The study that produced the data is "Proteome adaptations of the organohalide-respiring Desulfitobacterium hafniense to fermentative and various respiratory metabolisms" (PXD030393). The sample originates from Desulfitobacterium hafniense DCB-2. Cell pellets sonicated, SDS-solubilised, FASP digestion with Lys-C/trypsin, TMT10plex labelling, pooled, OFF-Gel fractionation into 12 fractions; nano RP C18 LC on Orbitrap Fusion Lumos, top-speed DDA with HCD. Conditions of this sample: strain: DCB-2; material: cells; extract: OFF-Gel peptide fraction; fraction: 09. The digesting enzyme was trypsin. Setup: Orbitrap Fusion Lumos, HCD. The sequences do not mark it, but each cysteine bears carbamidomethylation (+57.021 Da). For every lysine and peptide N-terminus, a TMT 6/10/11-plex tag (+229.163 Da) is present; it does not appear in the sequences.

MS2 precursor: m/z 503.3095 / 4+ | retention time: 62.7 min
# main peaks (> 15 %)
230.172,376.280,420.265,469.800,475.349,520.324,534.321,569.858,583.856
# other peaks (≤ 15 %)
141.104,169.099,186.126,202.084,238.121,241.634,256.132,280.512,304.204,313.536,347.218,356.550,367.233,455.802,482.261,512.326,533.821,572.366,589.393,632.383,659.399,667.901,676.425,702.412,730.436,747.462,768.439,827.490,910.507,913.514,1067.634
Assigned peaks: 376.28 = y1+ +K | 475.35 = y2+ +V | 589.39 = y3+ +N | 676.43 = y4+ +S | 747.46 = y5+ +A | 367.23 = b1+ +H | 482.26 = b2+ +D | 241.63 = b2++ | 420.27 = b3++ +K | 280.51 = b3+++ | 469.80 = b4++ +V | 313.54 = b4+++ | 1067.63 = b5+ +E | 534.32 = b5++ | 356.55 = b5+++ | 583.86 = b6++ +V | 632.38 = b7++ +P | 667.90 = b8++ +A | 768.44 = b10++ +SN | 572.37 = y3-NH3+ | 659.40 = y4-NH3+ | 730.44 = y5-NH3+ | 827.49 = y6-NH3+ | 702.41 = b9-H2O++ | 141.10 = int. PA-CO | 169.10 = int. PA | 202.08 = int. SN | 238.12 = int. PAS-H2O | 256.13 = int. PAS | 230.17 = cleaved tag
Sequences that fit:
* HDKVEVPASNVK, probability 0.99
Modified residues: only the fixed ones | Theoretical neutral mass: 2009.1878 Da | Mass error: +10.5 ppm | Share of listed intensity explained: 85% | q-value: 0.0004 | Source protein: Small ribosomal subunit protein uS8 (rpsH, B8G1Y0) | Location: 22-33 | Organism: Desulfitobacterium hafniense | Cleavage: one end was not made by the enzyme